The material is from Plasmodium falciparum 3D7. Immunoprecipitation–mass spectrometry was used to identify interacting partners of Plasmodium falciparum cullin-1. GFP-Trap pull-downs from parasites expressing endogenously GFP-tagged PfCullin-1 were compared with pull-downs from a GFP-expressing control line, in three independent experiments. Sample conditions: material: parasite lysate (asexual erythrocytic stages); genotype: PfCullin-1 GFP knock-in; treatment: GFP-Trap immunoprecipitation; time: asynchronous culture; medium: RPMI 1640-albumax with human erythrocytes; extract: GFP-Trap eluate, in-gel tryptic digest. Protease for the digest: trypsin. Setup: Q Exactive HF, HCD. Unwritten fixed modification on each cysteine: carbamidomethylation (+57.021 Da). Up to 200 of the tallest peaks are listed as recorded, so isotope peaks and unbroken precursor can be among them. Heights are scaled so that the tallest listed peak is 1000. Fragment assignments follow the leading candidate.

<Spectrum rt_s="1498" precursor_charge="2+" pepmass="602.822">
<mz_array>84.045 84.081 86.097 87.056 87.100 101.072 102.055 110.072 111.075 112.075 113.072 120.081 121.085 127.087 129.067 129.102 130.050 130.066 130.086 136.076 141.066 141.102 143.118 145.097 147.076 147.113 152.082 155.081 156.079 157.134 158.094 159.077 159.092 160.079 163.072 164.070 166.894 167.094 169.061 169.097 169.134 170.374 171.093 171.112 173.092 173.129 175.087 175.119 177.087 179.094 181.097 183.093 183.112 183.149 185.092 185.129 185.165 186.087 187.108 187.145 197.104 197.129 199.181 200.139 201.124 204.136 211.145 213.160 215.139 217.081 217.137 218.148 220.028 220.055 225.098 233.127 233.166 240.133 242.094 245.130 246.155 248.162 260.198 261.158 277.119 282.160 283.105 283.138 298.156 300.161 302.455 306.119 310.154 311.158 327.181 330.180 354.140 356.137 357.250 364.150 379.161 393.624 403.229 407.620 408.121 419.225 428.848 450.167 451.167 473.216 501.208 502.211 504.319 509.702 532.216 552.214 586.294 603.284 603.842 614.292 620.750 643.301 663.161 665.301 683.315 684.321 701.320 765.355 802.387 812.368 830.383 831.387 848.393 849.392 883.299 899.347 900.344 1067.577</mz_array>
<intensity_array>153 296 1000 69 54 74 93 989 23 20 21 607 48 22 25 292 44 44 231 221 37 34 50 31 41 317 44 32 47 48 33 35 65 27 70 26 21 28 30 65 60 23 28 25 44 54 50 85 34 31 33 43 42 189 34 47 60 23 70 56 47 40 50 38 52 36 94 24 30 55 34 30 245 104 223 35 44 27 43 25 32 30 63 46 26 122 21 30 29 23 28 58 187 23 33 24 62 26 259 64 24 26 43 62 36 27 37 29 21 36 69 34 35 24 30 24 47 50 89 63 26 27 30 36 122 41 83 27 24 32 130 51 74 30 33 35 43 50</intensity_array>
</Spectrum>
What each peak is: 84.045 [imm(E-H2O)] | 84.081 [imm(K-NH3)] | 86.097 [imm(L/I)] | 87.100 [imm(L/I) iso1] | 102.055 [imm(E)] | 110.072 [imm(H)] | 111.075 [imm(H) iso1] | 120.081 [imm(F)] | 121.085 [imm(F) iso1] | 129.102 [y1-H2O] | 130.086 [y1-NH3] | 147.113 [y1] | 173.129 [IS-CO internal] | 183.112 [IS-H2O internal] | 183.149 [PI-CO internal] | 197.104 [a2] | 201.124 [IS internal] | 211.145 [PI internal] | 217.081 [SE internal] | 225.098 [b2] | 233.166 [FI-CO internal] | 245.130 [FP internal] | 260.198 [y2] | 261.158 [FI internal] | 277.119 [EF internal] | 354.140 [b3] | 357.250 [y3] | 364.150 [SEF internal] | 473.216 [a4] | 501.208 [b4] | 502.211 [b4 iso1] | 504.319 [y4] | 586.294 [a5] | 614.292 [b5] | 683.315 [b6-H2O] | 684.321 [b6-H2O iso1] | 701.320 [b6] | 830.383 [b7-H2O] | 831.387 [b7-H2O iso1] | 848.393 [b7] | 849.392 [b7 iso1] | 1067.577 [y9]
Hits:
* HSEFISFPIK (confidence 99%)
Formula: C58H85N13O15 | Calculated monoisotopic mass: 1203.6288 Da | Matched intensity: 60% | Backbone bonds with an ion: 9 of 9 | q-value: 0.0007 | Precursor neutral mass: 1203.629 Da